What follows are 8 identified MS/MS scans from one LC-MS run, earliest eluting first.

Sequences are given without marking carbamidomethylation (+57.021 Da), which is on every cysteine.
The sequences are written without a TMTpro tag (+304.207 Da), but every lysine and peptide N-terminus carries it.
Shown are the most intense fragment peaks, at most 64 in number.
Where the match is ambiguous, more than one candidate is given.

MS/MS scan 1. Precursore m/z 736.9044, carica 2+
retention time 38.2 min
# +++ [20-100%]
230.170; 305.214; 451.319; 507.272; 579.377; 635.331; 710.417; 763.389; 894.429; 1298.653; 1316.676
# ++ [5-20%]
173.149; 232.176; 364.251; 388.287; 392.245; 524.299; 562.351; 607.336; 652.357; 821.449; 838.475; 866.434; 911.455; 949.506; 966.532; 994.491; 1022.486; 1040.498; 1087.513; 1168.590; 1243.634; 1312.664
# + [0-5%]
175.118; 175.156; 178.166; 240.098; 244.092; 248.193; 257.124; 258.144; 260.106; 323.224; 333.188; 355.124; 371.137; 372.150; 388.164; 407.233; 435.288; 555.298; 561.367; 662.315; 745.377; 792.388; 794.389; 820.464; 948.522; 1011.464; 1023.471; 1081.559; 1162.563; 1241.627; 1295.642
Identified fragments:
int DQ	244.09
int QQ	257.12
int QM	260.11
intact tag	305.21
a(1)	364.25
int DQQ	372.15
int QQM	388.16
b(1)	392.25
y(1)	451.32
b(2)	507.27
y(2)-H2O	561.37
y(2)-NH3	562.35
y(2)	579.38
a(3)	607.34
b(3)	635.33
y(3)	710.42
b(4)-H2O	745.38
b(4)	763.39
y(4)-H2O	820.46
y(4)-NH3	821.45
y(4)	838.48
a(5)	866.43
b(5)	894.43
y(5)-NH3	949.51
y(5)	966.53
a(6)	994.49
b(6)	1022.49
y(6)	1081.56
Peptide call: SDQQMQK
Probability: 0.99
Formula: C49[13C]14H107N13[15N]4O20S

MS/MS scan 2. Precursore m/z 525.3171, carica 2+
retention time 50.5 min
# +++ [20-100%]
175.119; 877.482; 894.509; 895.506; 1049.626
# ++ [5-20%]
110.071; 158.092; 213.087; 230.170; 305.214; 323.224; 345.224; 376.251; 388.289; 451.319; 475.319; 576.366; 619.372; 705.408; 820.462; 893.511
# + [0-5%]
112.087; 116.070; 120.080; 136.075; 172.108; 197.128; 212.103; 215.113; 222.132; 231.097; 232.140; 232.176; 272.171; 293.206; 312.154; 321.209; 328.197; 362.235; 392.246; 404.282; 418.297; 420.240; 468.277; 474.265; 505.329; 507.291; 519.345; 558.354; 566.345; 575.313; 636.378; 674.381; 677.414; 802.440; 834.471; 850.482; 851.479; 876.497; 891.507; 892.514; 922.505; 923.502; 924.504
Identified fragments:
R-NH3 immonium	112.09
y(1)-NH3	158.09
y(1)	175.12
y(2)-NH3	215.11
y(2)	232.14
intact tag	305.21
y(3)-NH3	328.20
y(3)	345.22
b(1)	376.25
y(4)	474.27
b(2)	475.32
b(3)-H2O	558.35
y(5)	575.31
b(3)	576.37
y(6)	674.38
a(4)	677.41
b(4)	705.41
precursor	1049.63
Peptide call: AVTELGR
Probability: 0.99
Formula: C39[13C]7H81N11[15N]2O14

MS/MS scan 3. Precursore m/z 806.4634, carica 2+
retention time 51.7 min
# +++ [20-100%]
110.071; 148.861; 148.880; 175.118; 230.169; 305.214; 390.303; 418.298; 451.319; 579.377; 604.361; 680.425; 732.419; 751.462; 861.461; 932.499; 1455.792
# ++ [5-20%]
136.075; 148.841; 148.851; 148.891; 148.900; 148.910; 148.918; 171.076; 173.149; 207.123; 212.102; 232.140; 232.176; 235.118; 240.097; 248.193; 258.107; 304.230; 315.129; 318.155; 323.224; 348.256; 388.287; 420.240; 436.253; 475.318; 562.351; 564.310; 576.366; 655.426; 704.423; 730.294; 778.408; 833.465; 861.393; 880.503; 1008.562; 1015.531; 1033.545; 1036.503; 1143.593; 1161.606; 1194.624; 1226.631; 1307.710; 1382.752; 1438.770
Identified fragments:
intact tag	305.21
int GEQ	315.13
a(1)	390.30
b(1)	418.30
y(1)	451.32
b(2)	475.32
y(2)-NH3	562.35
a(3)	576.37
y(2)	579.38
b(3)	604.36
y(3)	680.43
a(4)	704.42
b(4)	732.42
y(4)	751.46
a(5)	833.47
b(5)	861.46
y(5)	880.50
b(6)	932.50
y(6)	1008.56
b(7)-H2O	1015.53
b(7)	1033.55
b(8)-H2O	1143.59
b(8)	1161.61
y(8)	1194.62
Peptide call: LGEQEATQK
Probability: 0.99
Formula: C57[13C]14H120N14[15N]4O23

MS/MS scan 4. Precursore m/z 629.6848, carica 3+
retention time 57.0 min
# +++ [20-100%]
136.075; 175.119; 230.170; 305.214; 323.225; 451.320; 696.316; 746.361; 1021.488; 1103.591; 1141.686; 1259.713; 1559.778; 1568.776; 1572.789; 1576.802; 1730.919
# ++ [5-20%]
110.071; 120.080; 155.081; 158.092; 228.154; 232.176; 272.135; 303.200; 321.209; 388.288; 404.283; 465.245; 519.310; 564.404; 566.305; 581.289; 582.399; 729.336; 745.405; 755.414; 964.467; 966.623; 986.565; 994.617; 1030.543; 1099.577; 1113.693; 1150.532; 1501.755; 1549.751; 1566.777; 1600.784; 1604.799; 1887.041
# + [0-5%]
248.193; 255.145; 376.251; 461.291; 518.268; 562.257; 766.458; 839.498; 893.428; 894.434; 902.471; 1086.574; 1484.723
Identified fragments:
F immonium	120.08
y(1)-NH3	158.09
y(1)	175.12
y(2)-NH3	272.14
intact tag	305.21
y(4)	518.27
y(6)-NH3	729.34
y(6)	746.36
y(7)	893.43
y(8)	964.47
a(4)	966.62
b(4)	994.62
y(9)	1021.49
a(5)	1113.69
b(5)	1141.69
y(10)	1150.53
precursor	1887.04
Peptide call: KEGAFPMTQNR
Probability: 0.99
Formula: C70[13C]14H137N19[15N]4O23S

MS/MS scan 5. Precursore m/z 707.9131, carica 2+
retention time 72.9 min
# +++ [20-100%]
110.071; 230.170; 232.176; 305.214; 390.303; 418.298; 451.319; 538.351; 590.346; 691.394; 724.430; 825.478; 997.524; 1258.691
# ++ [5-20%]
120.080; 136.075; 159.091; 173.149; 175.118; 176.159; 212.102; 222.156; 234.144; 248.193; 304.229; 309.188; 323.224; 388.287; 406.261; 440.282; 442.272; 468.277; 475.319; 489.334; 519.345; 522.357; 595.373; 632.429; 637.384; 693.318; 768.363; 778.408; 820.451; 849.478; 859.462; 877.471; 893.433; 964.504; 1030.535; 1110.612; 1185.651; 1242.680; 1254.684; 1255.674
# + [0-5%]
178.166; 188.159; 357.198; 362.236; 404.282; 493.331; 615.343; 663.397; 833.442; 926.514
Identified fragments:
W immonium	159.09
intact tag	305.21
a(1)	390.30
b(1)	418.30
y(1)	451.32
b(2)	475.32
y(2)	538.35
b(3)	590.35
a(4)	663.40
b(4)	691.39
y(3)	724.43
y(4)	825.48
a(5)	849.48
b(5)-H2O	859.46
b(5)	877.47
b(6)	964.50
y(6)	997.52
Peptide call: IGDTWSK
Probability: 0.99
Formula: C52[13C]14H105N11[15N]4O18

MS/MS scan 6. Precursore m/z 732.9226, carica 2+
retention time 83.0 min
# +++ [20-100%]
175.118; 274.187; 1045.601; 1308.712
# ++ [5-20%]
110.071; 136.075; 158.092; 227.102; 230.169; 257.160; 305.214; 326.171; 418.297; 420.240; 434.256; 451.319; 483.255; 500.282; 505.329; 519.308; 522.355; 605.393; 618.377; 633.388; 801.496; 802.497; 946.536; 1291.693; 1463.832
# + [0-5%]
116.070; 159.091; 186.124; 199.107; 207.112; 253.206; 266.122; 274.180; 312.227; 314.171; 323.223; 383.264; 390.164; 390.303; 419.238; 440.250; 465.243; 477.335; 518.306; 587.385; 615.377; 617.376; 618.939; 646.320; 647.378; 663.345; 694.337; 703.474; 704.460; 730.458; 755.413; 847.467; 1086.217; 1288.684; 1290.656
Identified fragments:
Y immonium	136.08
y(1)-NH3	158.09
y(1)	175.12
y(2)-NH3	257.16
y(2)	274.19
intact tag	305.21
int VVL	312.23
int PEV	326.17
int VVLA	383.26
int YPE	390.16
b(1)	420.24
y(4)-NH3	483.26
y(4)	500.28
b(2)	519.31
b(3)	618.38
y(5)-NH3	646.32
y(5)	663.35
b(5)	802.50
y(7)	847.47
y(8)	946.54
y(9)	1045.60
Peptide call: DVVLAYPEVR
Probability: 0.99
Formula: C61[13C]7H110N14[15N]2O19

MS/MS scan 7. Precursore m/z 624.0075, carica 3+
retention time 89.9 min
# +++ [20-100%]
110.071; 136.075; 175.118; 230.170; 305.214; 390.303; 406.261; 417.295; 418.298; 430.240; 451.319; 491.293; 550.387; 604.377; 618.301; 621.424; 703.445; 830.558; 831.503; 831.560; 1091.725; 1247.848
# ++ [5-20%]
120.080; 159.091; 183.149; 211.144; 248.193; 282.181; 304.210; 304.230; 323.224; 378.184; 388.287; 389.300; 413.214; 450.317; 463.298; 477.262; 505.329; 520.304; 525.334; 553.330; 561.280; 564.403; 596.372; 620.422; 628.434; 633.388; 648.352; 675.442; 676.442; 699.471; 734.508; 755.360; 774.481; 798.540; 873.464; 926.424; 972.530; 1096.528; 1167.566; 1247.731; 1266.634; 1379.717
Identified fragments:
H immonium	110.07
W immonium	159.09
y(1)	175.12
intact tag	305.21
y(7)^2	378.18
y(4)-NH3	413.21
y(4)	430.24
a(1)	463.30
b(1)	491.29
y(5)	561.28
b(2)	604.38
y(6)	618.30
b(3)	703.45
y(7)	755.36
b(4)	774.48
b(5)	831.50
y(9)	926.42
y(11)	1096.53
y(12)	1167.57
y(13)	1266.63
y(14)	1379.72
Peptide call: WLVAGLGNHGMPGTR
Probability: 0.99
Formula: C77[13C]7H133N23[15N]2O21S

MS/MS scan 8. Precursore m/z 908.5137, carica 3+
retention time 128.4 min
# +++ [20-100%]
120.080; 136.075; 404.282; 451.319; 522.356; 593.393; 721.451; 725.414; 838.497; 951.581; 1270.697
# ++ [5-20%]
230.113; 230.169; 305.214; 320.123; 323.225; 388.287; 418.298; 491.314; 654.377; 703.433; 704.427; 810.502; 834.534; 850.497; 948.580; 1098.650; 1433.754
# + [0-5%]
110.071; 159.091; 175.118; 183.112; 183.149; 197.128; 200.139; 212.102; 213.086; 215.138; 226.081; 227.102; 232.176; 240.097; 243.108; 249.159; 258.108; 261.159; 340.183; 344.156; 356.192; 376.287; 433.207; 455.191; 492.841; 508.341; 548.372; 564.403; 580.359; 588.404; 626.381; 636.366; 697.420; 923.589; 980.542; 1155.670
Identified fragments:
F immonium	120.08
Y immonium	136.08
int LT-H2O	197.13
int TQ-H2O	212.10
int LT	215.14
int TQ	230.11
int QN	243.11
int LF	261.16
intact tag	305.21
int FGD	320.12
int TQN	344.16
int QNI	356.19
a(1)	376.29
b(1)	404.28
int LFGD	433.21
y(1)	451.32
b(2)	491.31
y(2)	522.36
y(3)	593.39
a(3)	626.38
b(3)-H2O	636.37
b(3)	654.38
a(4)	697.42
y(4)-NH3	704.43
y(4)	721.45
b(4)	725.41
a(5)	810.50
y(5)	834.53
b(5)	838.50
a(6)	923.59
y(6)	948.58
b(6)	951.58
b(7)	1098.65
b(8)	1155.67
b(9)	1270.70
b(10)	1433.75
Peptide call: VSYALLFGDYLTQNIQAAK
Probability: 0.99
Formula: C114[13C]14H201N25[15N]4O35

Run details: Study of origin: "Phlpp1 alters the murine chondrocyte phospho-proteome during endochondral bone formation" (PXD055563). The sample was prepared from Mus musculus. Recorded for this sample: material: chondrocytes; extract: total protein (unenriched); fraction: 12. Digestion was done with trypsin. Spectra were acquired on Orbitrap Fusion Lumos.